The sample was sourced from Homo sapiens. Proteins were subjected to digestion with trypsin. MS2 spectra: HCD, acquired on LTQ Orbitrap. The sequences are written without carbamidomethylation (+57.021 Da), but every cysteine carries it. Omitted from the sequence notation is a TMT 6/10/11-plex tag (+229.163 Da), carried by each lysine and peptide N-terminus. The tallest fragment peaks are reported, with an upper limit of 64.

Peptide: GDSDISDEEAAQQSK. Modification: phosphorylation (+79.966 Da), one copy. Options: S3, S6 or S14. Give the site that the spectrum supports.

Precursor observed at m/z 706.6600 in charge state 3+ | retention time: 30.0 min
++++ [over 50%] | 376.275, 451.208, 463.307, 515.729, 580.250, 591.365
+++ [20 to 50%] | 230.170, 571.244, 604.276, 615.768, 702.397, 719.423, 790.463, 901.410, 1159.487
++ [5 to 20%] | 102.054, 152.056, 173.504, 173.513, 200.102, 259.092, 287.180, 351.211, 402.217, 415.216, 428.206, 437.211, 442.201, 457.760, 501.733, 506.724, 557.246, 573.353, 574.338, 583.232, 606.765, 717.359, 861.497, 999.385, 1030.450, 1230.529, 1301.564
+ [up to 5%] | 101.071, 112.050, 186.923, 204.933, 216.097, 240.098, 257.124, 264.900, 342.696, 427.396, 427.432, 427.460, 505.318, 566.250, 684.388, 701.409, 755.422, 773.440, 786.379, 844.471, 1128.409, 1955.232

A fit to b4 at 604.276 and b5 at 717.359 is obtained with S6 and not with S3. Looking at y2 at 463.307, y3 at 591.365 and y4 at 719.423, the match is with S6, not with S14. It sits on S6: GDSDIS[+79.9663]DEEAAQQSK.

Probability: 99%
Fragment annotation: 463.307 is y2; 591.365 is y3; 376.275 is y1; 604.276 is b4; 719.423 is y4; 901.410 is b7-H3PO4; 702.397 is y4-NH3; 230.170 is intact tag; 1159.487 is b9-H3PO4; 790.463 is y5; 351.211 is y4-H2O 2+; 1230.529 is b10-H3PO4; 717.359 is b5; 1030.450 is b8-H3PO4; 1301.564 is b11-H3PO4; 574.338 is y3-NH3; 861.497 is y6; 402.217 is b2; 999.385 is b7; 200.102 is int(AQ); 102.054 is imm(E); 259.092 is int(EE); 573.353 is y3-H2O; 287.180 is y3-H2O 2+; 786.379 is b6-H3PO4; 101.071 is imm(Q); 257.124 is int(QQ); 701.409 is y4-H2O; 216.097 is int(QS); 844.471 is y6-NH3; 773.440 is y5-NH3